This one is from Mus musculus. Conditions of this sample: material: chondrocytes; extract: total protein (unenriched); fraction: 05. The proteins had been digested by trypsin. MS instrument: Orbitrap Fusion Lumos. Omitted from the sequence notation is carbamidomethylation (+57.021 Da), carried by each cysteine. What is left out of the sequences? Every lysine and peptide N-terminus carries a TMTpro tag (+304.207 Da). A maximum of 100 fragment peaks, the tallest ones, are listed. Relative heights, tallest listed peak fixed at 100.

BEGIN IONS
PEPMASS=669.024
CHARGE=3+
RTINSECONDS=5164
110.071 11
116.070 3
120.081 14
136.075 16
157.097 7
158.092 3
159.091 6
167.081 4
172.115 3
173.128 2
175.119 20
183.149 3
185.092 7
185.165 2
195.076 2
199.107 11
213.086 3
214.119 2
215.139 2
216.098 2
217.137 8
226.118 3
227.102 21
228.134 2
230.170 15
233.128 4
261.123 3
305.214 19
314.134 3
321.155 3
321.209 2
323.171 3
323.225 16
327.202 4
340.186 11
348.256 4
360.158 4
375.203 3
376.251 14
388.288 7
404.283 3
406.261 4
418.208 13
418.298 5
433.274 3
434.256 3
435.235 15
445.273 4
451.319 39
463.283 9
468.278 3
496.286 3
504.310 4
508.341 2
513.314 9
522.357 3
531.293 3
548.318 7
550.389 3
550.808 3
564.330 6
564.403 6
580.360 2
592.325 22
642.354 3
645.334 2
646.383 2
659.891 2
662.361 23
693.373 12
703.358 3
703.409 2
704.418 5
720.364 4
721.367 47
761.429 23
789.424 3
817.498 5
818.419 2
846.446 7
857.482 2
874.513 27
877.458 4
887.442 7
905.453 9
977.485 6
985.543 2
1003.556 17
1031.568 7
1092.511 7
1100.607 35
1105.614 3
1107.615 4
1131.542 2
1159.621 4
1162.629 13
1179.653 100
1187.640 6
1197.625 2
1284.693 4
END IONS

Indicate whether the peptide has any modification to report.
No, there is none to report.

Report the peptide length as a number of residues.
15 residues.

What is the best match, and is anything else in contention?
#1 ASEEPSPELVNLPYR	secure, 99%

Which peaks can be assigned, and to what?
y1: 175.119
y3: 435.235
y4: 548.318
y5: 662.361
y6: 761.429
y7: 874.513
y8: 1003.556
y9: 1100.607
y9++: 550.808
y10: 1187.640
y11: 1284.693
b1: 376.251
b2: 463.283
b3: 592.325
b4: 721.367
b5: 818.419
b6: 905.453
b8: 1131.542
y1-NH3: 158.092
y2-NH3: 321.155
y3-NH3: 418.208
y4-NH3: 531.293
y5-NH3: 645.334
y5-NH3++: 323.171
y7-NH3: 857.482
y8-H2O: 985.543
b2-H2O: 445.273
b4-H2O: 703.358
b6-H2O: 887.442
a1: 348.256
a3: 564.330
a4: 693.373
a6: 877.458
int(PS-CO): 157.097
int(PS-H2O): 167.081
int(PS): 185.092
int(EP-CO): 199.107
int(VN): 214.119
int(EP): 227.102
int(NL): 228.134
int(PY-CO): 233.128
int(PY): 261.123
int(EPS): 314.134
int(LVN): 327.202
int(PEL): 340.186
imm Y: 136.075
whole tag: 305.214